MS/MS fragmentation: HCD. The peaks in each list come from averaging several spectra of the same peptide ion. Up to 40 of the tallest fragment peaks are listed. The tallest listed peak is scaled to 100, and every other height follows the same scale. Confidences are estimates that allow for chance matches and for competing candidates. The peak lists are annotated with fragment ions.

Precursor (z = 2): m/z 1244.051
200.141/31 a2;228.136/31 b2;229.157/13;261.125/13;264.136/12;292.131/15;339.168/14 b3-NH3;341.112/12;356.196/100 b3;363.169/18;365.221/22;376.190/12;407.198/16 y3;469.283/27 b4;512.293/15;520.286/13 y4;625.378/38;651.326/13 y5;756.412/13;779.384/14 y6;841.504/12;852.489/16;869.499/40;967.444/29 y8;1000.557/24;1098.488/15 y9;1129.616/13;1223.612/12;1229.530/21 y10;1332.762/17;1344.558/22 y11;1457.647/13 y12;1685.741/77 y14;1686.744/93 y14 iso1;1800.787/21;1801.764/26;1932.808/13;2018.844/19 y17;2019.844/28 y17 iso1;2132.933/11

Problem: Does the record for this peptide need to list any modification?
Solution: The answer is no.

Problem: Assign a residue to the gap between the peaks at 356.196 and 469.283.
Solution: The spacing comes out at 113.087. That corresponds to leucine or isoleucine (L/I), residue mass 113.084.

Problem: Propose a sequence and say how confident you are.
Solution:
  NLQLSMDPMLDMMGMQMLMEK - 0.99

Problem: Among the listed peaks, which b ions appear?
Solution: b2, b3 and b4.

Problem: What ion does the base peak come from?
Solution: m/z 356.196, ion b3, the first 3 residues (NLQ), charge 1+.